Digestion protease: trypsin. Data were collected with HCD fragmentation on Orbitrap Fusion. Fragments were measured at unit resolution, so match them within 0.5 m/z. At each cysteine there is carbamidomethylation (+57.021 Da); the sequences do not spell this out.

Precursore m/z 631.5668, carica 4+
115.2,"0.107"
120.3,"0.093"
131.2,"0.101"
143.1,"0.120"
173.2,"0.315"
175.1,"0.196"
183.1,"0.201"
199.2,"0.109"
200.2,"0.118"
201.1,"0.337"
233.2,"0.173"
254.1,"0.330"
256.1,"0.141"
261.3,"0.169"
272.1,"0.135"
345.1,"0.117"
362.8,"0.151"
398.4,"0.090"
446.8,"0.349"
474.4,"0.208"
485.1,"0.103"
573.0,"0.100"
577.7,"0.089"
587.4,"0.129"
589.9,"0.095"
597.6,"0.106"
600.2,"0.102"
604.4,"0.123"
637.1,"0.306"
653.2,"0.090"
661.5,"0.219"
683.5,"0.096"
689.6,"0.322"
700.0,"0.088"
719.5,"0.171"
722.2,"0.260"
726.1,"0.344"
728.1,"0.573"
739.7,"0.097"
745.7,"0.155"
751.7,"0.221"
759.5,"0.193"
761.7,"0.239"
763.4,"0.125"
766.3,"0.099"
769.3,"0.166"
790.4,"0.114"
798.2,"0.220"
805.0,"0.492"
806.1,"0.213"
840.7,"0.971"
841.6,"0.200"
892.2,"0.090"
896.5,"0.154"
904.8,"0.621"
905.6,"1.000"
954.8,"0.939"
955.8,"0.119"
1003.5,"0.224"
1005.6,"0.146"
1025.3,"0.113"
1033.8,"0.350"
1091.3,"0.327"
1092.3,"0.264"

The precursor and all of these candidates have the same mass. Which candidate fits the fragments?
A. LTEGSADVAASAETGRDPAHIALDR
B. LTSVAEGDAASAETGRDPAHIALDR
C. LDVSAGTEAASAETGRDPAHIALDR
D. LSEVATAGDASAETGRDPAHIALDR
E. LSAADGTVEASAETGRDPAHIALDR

Answer: E
Matched fragment ions of the b and y series: 15 for A, 15 for B, 15 for C, 16 for D and 25 for E.

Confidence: confident
Labelled peaks: 840.7: y16 2+, 954.8: y18 2+, 904.8: y17 2+, 728.1: y21 3+, 805.0: y15 2+, 1033.8: y20 2+, 446.8: y8 2+, 726.1: y13 2+, 201.1: b2, 254.1: b3-H2O, 1091.3: y21 2+, 689.6: y20 3+, 173.2: a2, 637.1: y18 3+, 761.7: y14 2+, 661.5: y12 2+, 474.4: y4, 183.1: b2-H2O, 175.1: y1, 362.8: y6 2+, 272.1: b3 or y2-H2O, 587.4: y5, 398.4: y7 2+